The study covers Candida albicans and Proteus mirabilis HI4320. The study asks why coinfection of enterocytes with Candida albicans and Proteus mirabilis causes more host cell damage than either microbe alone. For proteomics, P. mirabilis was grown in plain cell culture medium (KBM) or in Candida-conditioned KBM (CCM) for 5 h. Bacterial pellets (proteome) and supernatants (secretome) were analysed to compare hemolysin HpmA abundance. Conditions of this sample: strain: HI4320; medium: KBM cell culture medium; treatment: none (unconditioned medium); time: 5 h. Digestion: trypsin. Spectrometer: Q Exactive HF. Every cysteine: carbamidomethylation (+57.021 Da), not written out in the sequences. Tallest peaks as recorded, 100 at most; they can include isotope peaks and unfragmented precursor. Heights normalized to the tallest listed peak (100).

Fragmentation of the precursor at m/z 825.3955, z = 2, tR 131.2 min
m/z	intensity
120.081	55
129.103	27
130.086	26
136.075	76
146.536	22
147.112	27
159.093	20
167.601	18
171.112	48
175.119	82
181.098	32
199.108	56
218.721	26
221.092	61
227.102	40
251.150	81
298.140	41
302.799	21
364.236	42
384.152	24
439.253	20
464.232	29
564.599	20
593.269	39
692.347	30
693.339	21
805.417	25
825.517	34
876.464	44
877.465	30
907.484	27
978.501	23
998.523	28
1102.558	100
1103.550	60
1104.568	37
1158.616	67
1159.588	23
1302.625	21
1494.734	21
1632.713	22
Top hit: YGEPTPEALVESAMR - 99%
PTMs: none
Formula: C71H112N18O25S
Theoretical neutral mass: 1648.7767 Da
Explained intensity: 36%
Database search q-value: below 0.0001
Protein: 4-hydroxy-3-methylbut-2-en-1-yl diphosphate synthase (flavodoxin) (ispG, B4EZT3)
Precursor neutral mass: 1648.776 Da
Interpreted peaks:
1102.56,y10
175.12,y1
136.08,Y immonium
221.09,b2
876.46,y8
298.14,PEA internal
593.27,y5
692.35,y6
877.47,y8 13C
464.23,y4
805.42,y7